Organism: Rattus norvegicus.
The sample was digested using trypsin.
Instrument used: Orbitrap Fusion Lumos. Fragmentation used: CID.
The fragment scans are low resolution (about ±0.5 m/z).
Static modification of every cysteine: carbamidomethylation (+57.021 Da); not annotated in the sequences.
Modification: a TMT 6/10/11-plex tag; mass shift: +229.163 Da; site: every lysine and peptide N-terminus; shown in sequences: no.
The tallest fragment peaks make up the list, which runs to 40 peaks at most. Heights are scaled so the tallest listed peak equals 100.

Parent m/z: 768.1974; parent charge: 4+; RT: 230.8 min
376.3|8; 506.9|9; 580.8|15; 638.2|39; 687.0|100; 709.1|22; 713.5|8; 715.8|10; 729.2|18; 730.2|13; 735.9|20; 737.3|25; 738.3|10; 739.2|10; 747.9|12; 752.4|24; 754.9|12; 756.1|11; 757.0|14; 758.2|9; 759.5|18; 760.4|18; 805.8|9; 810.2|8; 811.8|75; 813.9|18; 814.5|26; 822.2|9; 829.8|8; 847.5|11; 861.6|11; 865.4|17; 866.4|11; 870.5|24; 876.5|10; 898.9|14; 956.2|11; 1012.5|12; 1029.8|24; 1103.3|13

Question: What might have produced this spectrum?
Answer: GKLPPGPTPLPIIGNFFQVDM(ox)K
Match confidence: 99%

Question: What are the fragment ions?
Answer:
ion	m/z
y1	376.3
y3	638.2
y4	737.3
y5	865.4
y6	1012.5
y6++	506.9
b10++	709.1
b12++	814.5
b13++	870.5
b14++	898.9
b15++	956.2
b16++	1029.8
b17++	1103.3
y10-H2O++	713.5
b13-H2O++	861.6
y4 isotope	738.3
y5 isotope	866.4

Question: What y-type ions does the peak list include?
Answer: y1, y3, y4, y5 and y6.

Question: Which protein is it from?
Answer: Cytochrome P450 2C13, male-specific (Cyp2c13, P20814), residues 27 to 48.

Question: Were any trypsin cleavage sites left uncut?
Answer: The chain stayed uncut after K2, which makes 1.

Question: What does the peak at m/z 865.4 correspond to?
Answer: That's y5 at m/z 865.4, in other words the last 5 residues (QVDMK), charge 1+.